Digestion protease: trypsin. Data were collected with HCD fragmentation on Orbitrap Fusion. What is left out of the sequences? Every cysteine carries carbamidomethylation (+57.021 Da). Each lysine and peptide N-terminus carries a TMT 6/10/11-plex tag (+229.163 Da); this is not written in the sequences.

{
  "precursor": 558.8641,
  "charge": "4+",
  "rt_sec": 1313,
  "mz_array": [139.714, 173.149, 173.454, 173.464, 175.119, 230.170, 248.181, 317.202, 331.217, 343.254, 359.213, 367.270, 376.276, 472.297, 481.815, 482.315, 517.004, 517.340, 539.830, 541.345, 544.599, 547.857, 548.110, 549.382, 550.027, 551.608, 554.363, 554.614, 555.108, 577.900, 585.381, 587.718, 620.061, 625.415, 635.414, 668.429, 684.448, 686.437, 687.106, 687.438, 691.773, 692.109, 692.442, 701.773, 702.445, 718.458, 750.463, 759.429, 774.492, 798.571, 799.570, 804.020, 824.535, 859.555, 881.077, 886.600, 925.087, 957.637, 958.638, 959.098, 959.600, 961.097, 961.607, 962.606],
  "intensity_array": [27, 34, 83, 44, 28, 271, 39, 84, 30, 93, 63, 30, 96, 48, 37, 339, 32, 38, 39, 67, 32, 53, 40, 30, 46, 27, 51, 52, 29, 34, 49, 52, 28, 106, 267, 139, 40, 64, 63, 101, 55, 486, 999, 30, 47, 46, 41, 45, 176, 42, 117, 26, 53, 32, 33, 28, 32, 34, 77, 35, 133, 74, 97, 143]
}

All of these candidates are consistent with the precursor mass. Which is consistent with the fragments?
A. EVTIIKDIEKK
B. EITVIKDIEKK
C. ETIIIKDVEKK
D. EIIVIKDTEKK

D (EIIVIKDTEKK).

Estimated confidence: almost certain, 99%
Peaks accounted for: 230.170: whole tag, 331.217: a1, 359.213: b1, 367.270: y2²⁺, 376.276: y1, 472.297: b2, 482.315: y4²⁺, 517.004: y7³⁺, 517.340: y7³⁺ M+1, 539.830: y5²⁺, 550.027: y8³⁺, 554.363: prec-H2O⁴⁺, 554.614: prec-NH3⁴⁺, 577.900: b6²⁺, 585.381: b3, 587.718: y9³⁺, 625.415: y10³⁺, 635.414: b7²⁺, 684.448: b4, 718.458: y6²⁺, 750.463: b9²⁺, 824.535: y8²⁺, 881.077: y9²⁺